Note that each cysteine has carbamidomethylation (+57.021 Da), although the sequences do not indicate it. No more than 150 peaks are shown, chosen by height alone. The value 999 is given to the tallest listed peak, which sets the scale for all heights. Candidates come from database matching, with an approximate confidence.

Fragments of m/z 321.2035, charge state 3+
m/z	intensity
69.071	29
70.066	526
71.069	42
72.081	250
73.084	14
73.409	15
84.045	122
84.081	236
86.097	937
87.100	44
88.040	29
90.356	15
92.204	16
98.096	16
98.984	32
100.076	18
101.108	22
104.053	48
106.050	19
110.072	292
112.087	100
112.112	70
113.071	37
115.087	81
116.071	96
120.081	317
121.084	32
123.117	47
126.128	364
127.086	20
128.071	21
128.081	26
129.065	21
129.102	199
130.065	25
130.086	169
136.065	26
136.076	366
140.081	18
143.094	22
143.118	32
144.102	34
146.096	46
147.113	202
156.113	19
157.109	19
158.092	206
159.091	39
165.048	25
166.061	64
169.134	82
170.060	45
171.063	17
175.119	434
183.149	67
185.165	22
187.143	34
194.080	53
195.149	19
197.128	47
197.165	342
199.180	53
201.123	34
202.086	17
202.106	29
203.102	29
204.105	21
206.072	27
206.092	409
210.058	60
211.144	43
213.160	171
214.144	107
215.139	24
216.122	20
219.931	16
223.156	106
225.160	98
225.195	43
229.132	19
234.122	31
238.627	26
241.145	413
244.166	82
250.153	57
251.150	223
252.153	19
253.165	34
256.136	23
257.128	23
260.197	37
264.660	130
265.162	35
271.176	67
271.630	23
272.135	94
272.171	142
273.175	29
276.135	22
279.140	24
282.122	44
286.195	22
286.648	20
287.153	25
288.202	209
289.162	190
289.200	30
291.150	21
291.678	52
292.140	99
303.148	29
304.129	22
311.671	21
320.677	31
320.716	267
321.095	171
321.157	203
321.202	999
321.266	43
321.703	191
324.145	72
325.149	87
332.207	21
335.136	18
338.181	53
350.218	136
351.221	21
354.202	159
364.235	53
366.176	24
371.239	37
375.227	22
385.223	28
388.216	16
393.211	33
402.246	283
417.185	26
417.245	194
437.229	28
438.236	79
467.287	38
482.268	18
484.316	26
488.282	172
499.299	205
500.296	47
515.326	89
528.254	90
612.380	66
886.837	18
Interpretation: VLHIPINR (secure, 99%)
Molecular formula: C44H76N14O10
Monoisotopic mass: 960.5869 Da
Error: +1.9 ppm
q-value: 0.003
Protein match: Phospholipase (pld-1, G5EDU3)
Neutral mass: 960.589 Da
Order taken from the database: V1-L2
Peaks accounted for:
m/z 70.066: Imm-P
m/z 71.069: Imm-P 13C
m/z 72.081: Imm-V
m/z 73.084: Imm-V 13C
m/z 86.097: Imm-L/I
m/z 87.100: Imm-L/I 13C
m/z 110.072: Imm-H
m/z 112.087: Imm-R-NH3
m/z 157.109: y1-H2O
m/z 158.092: y1-NH3
m/z 175.119: y1
m/z 185.165: a2
m/z 195.149: b2-H2O
m/z 213.160: b2
m/z 250.153: y4²⁺
m/z 272.135: y2-NH3
m/z 289.162: y2
m/z 321.202: parent³⁺
m/z 332.207: b3-H2O
m/z 350.218: b3
m/z 351.221: b3 13C
m/z 364.235: int LHI
m/z 375.227: y6²⁺
m/z 385.223: y3-NH3
m/z 402.246: y3
m/z 482.268: y4-NH3
m/z 499.299: y4
m/z 612.380: y5

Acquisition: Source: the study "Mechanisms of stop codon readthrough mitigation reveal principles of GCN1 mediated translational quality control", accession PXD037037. The study covers Caenorhabditis elegans and Homo sapiens. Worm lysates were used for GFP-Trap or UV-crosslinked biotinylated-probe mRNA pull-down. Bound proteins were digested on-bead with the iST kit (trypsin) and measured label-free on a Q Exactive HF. Digested with trypsin. Recorded with HCD fragmentation (instrument: Q Exactive HF).